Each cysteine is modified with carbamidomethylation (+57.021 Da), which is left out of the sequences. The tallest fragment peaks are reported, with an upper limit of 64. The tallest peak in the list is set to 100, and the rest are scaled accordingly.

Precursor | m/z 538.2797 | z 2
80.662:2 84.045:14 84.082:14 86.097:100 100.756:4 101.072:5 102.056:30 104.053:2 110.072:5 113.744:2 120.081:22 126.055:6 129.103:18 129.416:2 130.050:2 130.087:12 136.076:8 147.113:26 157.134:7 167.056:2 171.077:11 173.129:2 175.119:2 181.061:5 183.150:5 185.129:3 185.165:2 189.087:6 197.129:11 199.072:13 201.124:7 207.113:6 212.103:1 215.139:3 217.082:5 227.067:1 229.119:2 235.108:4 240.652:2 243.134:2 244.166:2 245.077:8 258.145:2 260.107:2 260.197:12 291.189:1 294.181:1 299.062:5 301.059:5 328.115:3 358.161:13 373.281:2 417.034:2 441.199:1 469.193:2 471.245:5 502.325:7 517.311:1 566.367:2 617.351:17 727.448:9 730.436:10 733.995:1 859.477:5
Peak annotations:
m/z 84.05: imm E-H2O
m/z 84.08: imm K-NH3
m/z 86.10: imm L/I
m/z 102.06: a1
m/z 129.10: y1-H2O
m/z 130.09: y1-NH3
m/z 147.11: y1
m/z 189.09: a2
m/z 199.07: b2-H2O
m/z 201.12: int ID-CO
m/z 215.14: int EI-CO
m/z 217.08: b2
m/z 227.07: int DE-H2O
m/z 229.12: int ID
m/z 243.13: int EI
m/z 245.08: int DE
m/z 260.20: y2
m/z 328.12: b3-H2O
m/z 358.16: int EID
m/z 373.28: y3
m/z 441.20: b4-H2O
m/z 471.25: int IDEL
m/z 502.33: y4
m/z 617.35: y5
m/z 730.44: y6
m/z 859.48: y7
Interpretation: ESEIDELLK
How sure: 0.99
Runners-up: none in contention
Mods: none
Chemical formula: C46H78N10O19
Monoisotopic mass: 1074.5445 Da
Mass error: +0.3 ppm
Share of listed intensity explained: 68%
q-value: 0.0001

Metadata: The protein sample was treated with trypsin for digestion. MS used: Q Exactive.